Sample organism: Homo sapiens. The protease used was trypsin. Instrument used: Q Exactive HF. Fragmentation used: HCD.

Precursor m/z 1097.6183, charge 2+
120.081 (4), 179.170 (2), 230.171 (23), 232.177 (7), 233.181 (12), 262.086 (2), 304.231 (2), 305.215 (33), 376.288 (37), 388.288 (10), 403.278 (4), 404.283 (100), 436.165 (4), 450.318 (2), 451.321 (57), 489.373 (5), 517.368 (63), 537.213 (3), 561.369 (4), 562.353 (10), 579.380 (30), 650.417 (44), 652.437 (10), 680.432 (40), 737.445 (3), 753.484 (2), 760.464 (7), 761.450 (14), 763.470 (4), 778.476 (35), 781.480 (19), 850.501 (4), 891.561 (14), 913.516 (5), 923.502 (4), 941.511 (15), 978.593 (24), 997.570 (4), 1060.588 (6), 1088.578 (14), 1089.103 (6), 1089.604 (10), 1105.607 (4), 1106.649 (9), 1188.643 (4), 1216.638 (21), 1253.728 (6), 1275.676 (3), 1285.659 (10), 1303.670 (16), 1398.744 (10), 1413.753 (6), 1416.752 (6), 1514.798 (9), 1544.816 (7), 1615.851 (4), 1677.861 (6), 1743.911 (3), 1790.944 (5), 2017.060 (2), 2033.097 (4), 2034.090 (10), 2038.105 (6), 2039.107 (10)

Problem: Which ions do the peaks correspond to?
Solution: 451.32 -> y1 +K(tmtpro), 579.38 -> y2 +Q, 650.42 -> y3 +A, 778.48 -> y4 +Q, 891.56 -> y5 +I, 978.59 -> y6 +S, 1106.65 -> y7 +Q, 1253.73 -> y8 +F, 1413.75 -> y9 +C(cam), 1514.80 -> y10 +T, 1677.86 -> y11 +Y, 1790.94 -> y12 +L, 404.28 -> b1 +(tmtpro)-V, 517.37 -> b2 +L, 680.43 -> b3 +Y, 781.48 -> b4 +T, 941.51 -> b5 +C(cam), 1088.58 -> b6 +F, 1216.64 -> b7 +Q, 1303.67 -> b8 +S, 1416.75 -> b9 +I, 1544.82 -> b10 +Q, 1615.85 -> b11 +A, 1743.91 -> b12 +Q, 561.37 -> y2-H2O, 562.35 -> y2-NH3, 760.46 -> y4-H2O, 761.45 -> y4-NH3, 763.47 -> b4-H2O, 923.50 -> b5-H2O, 1285.66 -> b8-H2O, 1398.74 -> b9-H2O, 376.29 -> a1, 489.37 -> a2, 652.44 -> a3, 753.48 -> a4, 913.52 -> a5, 1060.59 -> a6, 1188.64 -> a7, 1275.68 -> a8, 1089.10 -> precursor-NH3++, 262.09 -> int(TC(cam)), 436.17 -> int(C(cam)FQ), 537.21 -> int(TC(cam)FQ), 120.08 -> Imm-F, 305.22 -> tag ion, 1089.60 -> precursor-NH3++ isotope

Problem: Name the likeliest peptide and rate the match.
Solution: (tmtpro)-VLYTC(cam)FQSIQAQK(tmtpro)
Confidence: high, 99%

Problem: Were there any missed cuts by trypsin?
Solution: Missed cleavages: none.

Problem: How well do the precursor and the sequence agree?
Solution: The deviation from the calculated m/z of 1097.6129 is +4.9 ppm.

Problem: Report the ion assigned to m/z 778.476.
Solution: The m/z 778.476 peak is y4, meaning the last 4 residues (QAQK), charge 1+.

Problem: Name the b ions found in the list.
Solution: b1, b2, b3, b4, b5, b6, b7, b8, b9, b10, b11 and b12.